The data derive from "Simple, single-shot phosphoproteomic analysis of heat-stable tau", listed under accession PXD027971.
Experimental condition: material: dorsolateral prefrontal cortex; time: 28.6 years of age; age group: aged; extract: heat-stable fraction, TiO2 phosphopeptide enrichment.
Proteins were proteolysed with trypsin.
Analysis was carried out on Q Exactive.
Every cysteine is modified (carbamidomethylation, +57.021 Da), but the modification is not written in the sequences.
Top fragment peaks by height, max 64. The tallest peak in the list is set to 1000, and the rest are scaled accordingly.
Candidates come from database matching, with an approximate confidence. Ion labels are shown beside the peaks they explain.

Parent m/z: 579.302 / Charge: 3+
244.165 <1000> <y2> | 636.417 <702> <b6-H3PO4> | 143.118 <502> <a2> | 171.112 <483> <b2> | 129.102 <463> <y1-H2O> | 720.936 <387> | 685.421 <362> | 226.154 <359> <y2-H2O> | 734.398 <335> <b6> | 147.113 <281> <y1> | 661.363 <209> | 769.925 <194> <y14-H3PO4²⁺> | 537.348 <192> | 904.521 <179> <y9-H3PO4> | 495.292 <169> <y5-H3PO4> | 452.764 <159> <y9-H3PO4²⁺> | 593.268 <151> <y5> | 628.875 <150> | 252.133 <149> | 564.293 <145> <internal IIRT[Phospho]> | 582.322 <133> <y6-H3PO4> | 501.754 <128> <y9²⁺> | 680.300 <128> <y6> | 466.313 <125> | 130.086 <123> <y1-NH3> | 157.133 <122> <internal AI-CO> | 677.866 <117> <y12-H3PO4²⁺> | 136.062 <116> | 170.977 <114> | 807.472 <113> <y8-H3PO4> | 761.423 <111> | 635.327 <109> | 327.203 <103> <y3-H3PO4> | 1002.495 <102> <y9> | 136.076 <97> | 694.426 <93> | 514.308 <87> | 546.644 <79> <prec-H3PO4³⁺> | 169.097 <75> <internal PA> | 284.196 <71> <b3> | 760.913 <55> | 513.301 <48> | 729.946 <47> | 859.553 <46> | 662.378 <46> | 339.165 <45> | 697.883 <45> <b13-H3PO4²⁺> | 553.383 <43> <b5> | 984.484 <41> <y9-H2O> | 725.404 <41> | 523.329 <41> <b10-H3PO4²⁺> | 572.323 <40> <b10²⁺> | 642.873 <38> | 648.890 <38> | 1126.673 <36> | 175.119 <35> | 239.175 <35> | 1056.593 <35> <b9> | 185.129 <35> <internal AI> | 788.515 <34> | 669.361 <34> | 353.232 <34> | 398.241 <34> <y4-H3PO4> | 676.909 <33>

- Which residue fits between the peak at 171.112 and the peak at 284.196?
  The two peaks differ by 113.084; this matches leucine or isoleucine (L/I), residue mass 113.084.

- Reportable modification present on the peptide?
  Yes, record phosphorylation on T6 and phosphorylation on T13.

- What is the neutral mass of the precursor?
  1734.884 Da, calculated as (m/z − 1.00728) × 3.

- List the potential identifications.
  VAIIRT[Phospho]PPKSPAT[Phospho]PK, 98%

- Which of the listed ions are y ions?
  y1, y2, y5, y6 and y9.

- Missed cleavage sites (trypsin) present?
  The missed-cleavage count is 2, with no cut after R5 and K9.

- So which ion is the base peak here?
  mz=244.165; ion=y2; description=the last 2 residues (PK), charge 1+

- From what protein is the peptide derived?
  Microtubule-associated protein 2 (Map2, P15146, Rattus norvegicus), residues 1647 to 1661 (other genes whose proteins hold it: 2).